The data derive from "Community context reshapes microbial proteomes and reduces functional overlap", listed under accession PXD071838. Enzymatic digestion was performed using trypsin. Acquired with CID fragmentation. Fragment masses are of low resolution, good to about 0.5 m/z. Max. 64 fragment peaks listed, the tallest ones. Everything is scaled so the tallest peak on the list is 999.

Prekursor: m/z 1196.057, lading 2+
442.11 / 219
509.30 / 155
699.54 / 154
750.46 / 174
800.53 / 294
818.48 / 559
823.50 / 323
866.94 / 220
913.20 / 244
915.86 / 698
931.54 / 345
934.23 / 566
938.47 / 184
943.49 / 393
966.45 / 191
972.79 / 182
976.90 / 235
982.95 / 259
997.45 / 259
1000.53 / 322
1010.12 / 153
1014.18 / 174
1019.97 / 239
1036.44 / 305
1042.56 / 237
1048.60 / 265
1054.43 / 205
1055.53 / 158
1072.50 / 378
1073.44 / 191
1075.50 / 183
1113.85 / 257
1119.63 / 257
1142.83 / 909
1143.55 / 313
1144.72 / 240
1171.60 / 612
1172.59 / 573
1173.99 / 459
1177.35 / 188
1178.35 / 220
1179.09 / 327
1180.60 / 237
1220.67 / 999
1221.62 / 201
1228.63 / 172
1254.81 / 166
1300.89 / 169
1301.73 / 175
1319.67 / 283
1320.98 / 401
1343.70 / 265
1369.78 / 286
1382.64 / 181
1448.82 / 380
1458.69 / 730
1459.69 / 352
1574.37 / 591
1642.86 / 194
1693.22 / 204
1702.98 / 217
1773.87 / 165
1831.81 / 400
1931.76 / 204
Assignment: YVELGHEDEVTADDEAGTITVK
Conf.: firm
Close rivals: none in contention
Molecular formula: C102H159N25O41 | Monoisotopic mass: 2390.1125 Da | Share of listed intensity explained: 47% | Cleavages seen: 11 of 21 | Protein match: Glyceraldehyde-3-phosphate dehydrogenase (SAMN02745229_03712, A0A1M6EF42) | Species: Butyrivibrio fibrisolvens | Precursor neutral mass: 2390.099 Da | Residues the ladder does not order: Y1-E3, L4-H6, E7-D8, E15-A16, G17-T18, I19-K22
Peak labels: 699.54 = b_6, 800.53 = y_8-H2O or a_7, 818.48 = y_8, 915.86 = y_17²⁺ or b_17²⁺, 943.49 = b_8, 966.45 = b_18²⁺, 1000.53 = y_19²⁺, 1048.60 = y_10, 1054.43 = b_9-H2O, 1055.53 = b_9-H2O 13C, 1072.50 = b_9, 1073.44 = b_9 13C, 1119.63 = y_11, 1143.55 = a_10, 1171.60 = b_10, 1172.59 = b_10 13C, 1220.67 = y_12, 1221.62 = y_12 13C, 1301.73 = y_13-H2O, 1319.67 = y_13, 1343.70 = b_12, 1448.82 = y_14, 1458.69 = b_13, 1459.69 = b_13 13C, 1773.87 = b_16, 1931.76 = b_18